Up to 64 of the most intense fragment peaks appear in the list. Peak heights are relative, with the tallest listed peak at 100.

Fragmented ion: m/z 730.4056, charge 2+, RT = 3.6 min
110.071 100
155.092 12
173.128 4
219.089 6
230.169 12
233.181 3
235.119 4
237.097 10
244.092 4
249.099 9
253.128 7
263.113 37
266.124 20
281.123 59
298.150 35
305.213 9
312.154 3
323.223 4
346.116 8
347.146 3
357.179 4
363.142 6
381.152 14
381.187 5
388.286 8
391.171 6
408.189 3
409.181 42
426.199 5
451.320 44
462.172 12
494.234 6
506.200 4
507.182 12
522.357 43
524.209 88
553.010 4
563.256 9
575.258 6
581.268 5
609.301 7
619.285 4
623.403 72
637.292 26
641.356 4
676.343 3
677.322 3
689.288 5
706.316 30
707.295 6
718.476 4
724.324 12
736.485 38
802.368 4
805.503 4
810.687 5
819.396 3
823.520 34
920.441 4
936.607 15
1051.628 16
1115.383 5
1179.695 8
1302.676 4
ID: [Acetyl]-THQDLSITAK[TMTpro]
Posterior probability: 99%
Alternative assignments: none
Mods: acetylation on the N-terminus and a TMTpro tag on K10
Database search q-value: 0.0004
Species: Homo sapiens
Labelled peaks:
110.071 100 imm. H
155.092 12 unassigned
173.128 4 unassigned
219.089 6 unassigned
230.169 12 unassigned
233.181 3 unassigned
235.119 4 unassigned
237.097 10 unassigned
244.092 4 internal QD
249.099 9 unassigned
253.128 7 a2
263.113 37 b2-H2O
266.124 20 internal HQ
281.123 59 b2
298.150 35 unassigned
305.213 9 whole tag
312.154 3 unassigned
323.223 4 unassigned
346.116 8 unassigned
347.146 3 unassigned
357.179 4 unassigned
363.142 6 unassigned
381.152 14 internal HQD
381.187 5 a3
388.286 8 unassigned
391.171 6 b3-H2O
408.189 3 unassigned
409.181 42 b3
426.199 5 unassigned
451.320 44 y1
462.172 12 unassigned
494.234 6 internal HQDL
506.200 4 b4-H2O
507.182 12 b4-NH3
522.357 43 y2
524.209 88 b4
553.010 4 unassigned
563.256 9 unassigned
575.258 6 unassigned
581.268 5 unassigned
609.301 7 a5
619.285 4 b5-H2O
623.403 72 y3
637.292 26 b5
641.356 4 unassigned
676.343 3 unassigned
677.322 3 unassigned
689.288 5 unassigned
706.316 30 b6-H2O
707.295 6 b6-NH3
718.476 4 y4-H2O
724.324 12 b6
736.485 38 y4
802.368 4 unassigned
805.503 4 y5-H2O
810.687 5 unassigned
819.396 3 b7-H2O
823.520 34 y5
920.441 4 b8-H2O
936.607 15 y6
1051.628 16 y7
1115.383 5 unassigned
1179.695 8 y8
1302.676 4 unassigned

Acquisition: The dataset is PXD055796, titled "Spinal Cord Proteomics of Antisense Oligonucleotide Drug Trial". The sample was prepared from Homo sapiens. Conditions of this sample: run type: fraction series; material: spinal cord tissue; extract: high-pH reversed-phase peptide fraction; fraction: 56. The protein sample was treated with trypsin for digestion. Instrument used: Orbitrap Astral. Fragmentation used: HCD.